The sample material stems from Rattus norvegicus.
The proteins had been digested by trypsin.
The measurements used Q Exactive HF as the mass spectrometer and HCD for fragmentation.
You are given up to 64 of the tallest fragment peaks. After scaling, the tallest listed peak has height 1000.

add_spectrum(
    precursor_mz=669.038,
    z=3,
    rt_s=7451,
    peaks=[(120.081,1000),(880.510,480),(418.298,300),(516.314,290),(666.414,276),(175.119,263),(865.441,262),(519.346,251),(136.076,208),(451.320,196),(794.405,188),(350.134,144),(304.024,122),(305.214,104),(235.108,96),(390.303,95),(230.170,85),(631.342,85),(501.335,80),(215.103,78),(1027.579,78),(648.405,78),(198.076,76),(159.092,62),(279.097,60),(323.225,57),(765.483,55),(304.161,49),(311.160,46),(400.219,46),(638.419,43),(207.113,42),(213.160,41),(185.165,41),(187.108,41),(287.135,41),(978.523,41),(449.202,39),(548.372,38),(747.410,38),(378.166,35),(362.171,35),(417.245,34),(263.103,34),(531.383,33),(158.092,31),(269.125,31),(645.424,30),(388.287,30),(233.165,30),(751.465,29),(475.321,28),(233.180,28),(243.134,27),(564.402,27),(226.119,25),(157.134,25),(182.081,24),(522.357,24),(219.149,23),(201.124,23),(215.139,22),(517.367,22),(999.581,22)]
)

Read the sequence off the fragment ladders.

The precursor ion (m/z 669.038, charge 3+) has a neutral mass of 2004.092 Da.

y-ion ladder, read starting at the C-terminus, from H2O plus a proton (19.018):
y1 175.119: +156.101 = R
y2 304.161: +129.042 = E
y3 417.245: +113.084 = L/I
y4 516.314: +99.069 = V
y5 631.342: +115.028 = D
y6 794.405: +163.063 = Y
y7 865.441: +71.036 = A
y8 978.523: +113.082 = L/I
From the end of the y ladder to the whole peptide (MH+): 1026.58 = a gap, left open

b fragments, read from the N-terminus, starting with one proton (1.007):
b1 418.298: +417.291 = L/I with the terminal +304.21
b2 519.346: +101.048 = T
b3 666.414: +147.068 = F
b4 765.483: +99.069 = V
b5 880.510: +115.027 = D
b6 1027.579: +147.069 = F

Matched peptide: [TMTpro]-ITFVDFIAYDVLER. Calculated mass: 2004.089 Da. Telling L from I takes more than these masses.

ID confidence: very strong, 99%
Peak identities: 120.08: Imm-F | 136.08: Imm-Y | 158.09: y(1)-NH3 | 175.12: y(1) | 185.17: internal-VL-CO | 187.11: internal-VD-CO | 207.11: internal-AY-CO | 213.16: internal-VL | 215.10: internal-VD | 215.14: internal-LE-CO | 235.11: internal-AY | 243.13: internal-LE | 263.10: internal-DF | 279.10: internal-YD | 287.14: y(2)-NH3 | 304.16: y(2) | 305.21: intact tag | 350.13: internal-AYD | 362.17: internal-FVD | 378.17: internal-YDV | 390.30: a(1) | 400.22: y(3)-NH3 | 417.25: y(3) | 418.30: b(1) | 449.20: internal-AYDV | 501.34: b(2)-H2O | 516.31: y(4) | 519.35: b(2) | 631.34: y(5) | 638.42: a(3) | 648.41: b(3)-H2O | 666.41: b(3) | 765.48: b(4) | 794.41: y(6) | 865.44: y(7) | 880.51: b(5) | 978.52: y(8) | 999.58: a(6) | 1027.58: b(6)